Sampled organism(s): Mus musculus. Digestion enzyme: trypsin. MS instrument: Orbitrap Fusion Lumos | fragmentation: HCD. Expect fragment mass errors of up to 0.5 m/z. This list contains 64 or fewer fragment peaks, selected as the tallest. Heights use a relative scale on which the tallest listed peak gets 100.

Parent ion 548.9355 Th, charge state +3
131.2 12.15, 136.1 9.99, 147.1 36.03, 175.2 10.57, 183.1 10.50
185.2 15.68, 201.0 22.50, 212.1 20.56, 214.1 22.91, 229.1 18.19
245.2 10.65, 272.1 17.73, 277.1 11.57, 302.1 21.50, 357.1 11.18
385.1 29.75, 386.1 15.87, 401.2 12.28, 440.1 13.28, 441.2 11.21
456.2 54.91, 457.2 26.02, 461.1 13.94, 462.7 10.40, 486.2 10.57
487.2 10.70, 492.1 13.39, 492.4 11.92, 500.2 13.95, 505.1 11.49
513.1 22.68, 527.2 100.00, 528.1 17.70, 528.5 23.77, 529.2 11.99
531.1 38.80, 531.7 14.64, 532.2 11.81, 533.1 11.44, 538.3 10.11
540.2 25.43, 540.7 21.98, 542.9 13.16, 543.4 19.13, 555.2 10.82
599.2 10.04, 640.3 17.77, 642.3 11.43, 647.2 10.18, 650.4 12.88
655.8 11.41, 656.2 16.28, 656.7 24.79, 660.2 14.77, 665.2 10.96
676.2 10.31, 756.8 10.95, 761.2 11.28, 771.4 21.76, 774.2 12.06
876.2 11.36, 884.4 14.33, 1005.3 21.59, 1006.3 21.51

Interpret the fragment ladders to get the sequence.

Precursor record: m/z 548.9355 | charge 3+ | neutral mass 1643.785 Da.

In the y series, reading runs from the C-terminus and begins at water plus a proton (19.018):
y1 175.2: +156.2 = R
y2 272.1: +96.9 = P
y3 385.1: +113.0 = L/I
y4 456.2: +71.1 = A
y5 527.2: +71.0 = A
y6 640.3: +113.1 = L/I
y8 884.4: +244.1 = tentatively D + E, or F + P, or L/I + M, or M(+15.99) + P, order unknown
From the end of the y ladder to the whole peptide (MH+): 760.4 = a gap of unknown composition

Reading the b ions from the N-terminus, with a proton (1.007) as the start:
b2 229.1: +228.1 = tentatively D + L/I, or E + V, or M + P, or N + N, order unknown
b3 357.1: +128.0 = K/Q
b4 486.2: +129.1 = E
b? 761.2: +275.0 = tentatively C(+57.02) + D, or F + K/Q, or K/Q + M(+15.99), order unknown
b? 876.2: +115.0 = D
b? 1005.3: +129.1 = E

Partial sequence: <gap 228.1>(K/Q)E<gap 275.0>DELAALPR. Mass does not tell L from I, so L stands for either.

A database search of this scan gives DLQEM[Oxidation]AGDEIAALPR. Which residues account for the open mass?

DL accounts for the 228.1 gap (calc. 228.111).
M[Oxidation]AG accounts for the 275.0 gap (calc. 275.094).
Whole peptide: calculated 1643.782 Da, measured 1643.785.

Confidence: confident
Peak assignments:
- y1, 175.2
- a2, 201.0
- b2, 229.1
- y2, 272.1
- b3, 357.1
- y3, 385.1
- y4, 456.2
- b4, 486.2
- y5, 527.2
- y5 13C, 528.1
- precursor-H2O^3+, 542.9
- y6, 640.3
- a6, 676.2
- b7, 761.2
- b8, 876.2
- y8, 884.4
- b9, 1005.3